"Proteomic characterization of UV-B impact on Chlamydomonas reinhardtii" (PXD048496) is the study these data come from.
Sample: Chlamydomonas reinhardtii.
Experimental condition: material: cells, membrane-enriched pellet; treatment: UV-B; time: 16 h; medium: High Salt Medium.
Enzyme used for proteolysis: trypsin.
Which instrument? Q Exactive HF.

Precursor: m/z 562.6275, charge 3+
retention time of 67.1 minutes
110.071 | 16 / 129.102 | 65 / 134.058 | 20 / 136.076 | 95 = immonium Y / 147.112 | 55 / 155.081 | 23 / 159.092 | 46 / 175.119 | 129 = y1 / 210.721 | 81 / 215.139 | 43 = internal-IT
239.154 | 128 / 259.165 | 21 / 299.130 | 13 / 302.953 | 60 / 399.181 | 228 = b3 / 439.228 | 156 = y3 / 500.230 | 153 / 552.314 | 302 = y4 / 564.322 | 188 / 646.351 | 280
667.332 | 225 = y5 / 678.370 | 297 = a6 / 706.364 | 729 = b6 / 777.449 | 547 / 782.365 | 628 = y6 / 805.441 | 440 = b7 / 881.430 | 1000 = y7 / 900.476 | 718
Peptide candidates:
1) C(pyrocam)VRPPLVVDDITYR (prob. 70%)
2) something else (prob. 30%)
Neutral mass: 1684.861 Da